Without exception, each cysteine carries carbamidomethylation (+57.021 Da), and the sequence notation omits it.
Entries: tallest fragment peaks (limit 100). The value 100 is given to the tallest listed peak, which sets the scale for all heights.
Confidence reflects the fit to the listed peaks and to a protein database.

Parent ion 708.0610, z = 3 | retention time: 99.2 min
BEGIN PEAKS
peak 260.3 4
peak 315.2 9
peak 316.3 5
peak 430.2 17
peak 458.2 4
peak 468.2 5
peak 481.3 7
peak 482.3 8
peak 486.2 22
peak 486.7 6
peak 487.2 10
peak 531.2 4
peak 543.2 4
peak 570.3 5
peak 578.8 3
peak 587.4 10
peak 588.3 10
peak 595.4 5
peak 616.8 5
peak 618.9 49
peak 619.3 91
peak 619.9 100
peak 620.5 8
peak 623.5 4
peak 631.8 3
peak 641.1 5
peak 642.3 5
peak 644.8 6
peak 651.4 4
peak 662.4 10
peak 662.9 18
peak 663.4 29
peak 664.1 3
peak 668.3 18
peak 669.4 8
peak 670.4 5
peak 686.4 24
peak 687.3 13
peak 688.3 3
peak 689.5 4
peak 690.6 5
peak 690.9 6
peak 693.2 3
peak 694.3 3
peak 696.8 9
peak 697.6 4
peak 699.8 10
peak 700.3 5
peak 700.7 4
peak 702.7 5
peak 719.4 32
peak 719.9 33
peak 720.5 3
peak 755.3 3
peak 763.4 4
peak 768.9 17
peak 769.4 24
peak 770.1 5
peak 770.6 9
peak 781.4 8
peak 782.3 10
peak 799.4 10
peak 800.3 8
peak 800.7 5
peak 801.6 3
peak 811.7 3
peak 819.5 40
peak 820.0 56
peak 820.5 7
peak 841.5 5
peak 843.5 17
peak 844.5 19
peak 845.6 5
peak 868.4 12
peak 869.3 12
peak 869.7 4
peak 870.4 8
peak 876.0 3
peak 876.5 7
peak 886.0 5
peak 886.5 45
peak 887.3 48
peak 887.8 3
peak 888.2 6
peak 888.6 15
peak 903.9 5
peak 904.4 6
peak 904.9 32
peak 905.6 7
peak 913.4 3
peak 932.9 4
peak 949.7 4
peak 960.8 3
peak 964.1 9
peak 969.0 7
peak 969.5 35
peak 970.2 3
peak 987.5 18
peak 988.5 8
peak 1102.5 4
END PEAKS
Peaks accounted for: 260.3 is y2+; 843.5 is y7+; 619.3 is y11++; 662.4 is y12++; 719.4 is y13++; 768.9 is y14++; 819.5 is y15++; 486.2 is b5+; 587.4 is b6+; 686.4 is b7+; 799.4 is b8+; 886.5 is b9+; 668.3 is b7-H2O+; 781.4 is b8-H2O+; 868.4 is b9-H2O+; 669.4 is b7-H2O+ iso1; 687.3 is b7+ iso1
Likeliest peptide: GEEGLTVLSPPAKPLPFELK
Confidence in the match: 99%
Also possible: none
Mods: none
Molecular formula: C99H160N22O29
Calculated monoisotopic mass: 2121.1722 Da
Precursor error: -5.2 ppm
Matched intensity: 31%
Backbone bonds with an ion: 7 of 19
Residues the ladder does not order: G1-L5, P10-K13, P14-E18, L19-K20

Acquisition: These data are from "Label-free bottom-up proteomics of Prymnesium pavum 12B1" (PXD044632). Organism: Prymnesium parvum. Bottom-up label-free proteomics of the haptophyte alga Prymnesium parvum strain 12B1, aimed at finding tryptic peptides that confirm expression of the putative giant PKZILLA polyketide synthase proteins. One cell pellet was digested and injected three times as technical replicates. Digestion protease: trypsin. Mass spectrometer: Orbitrap Fusion. Fragmentation method: CID. Fragment tolerance: 0.5 m/z.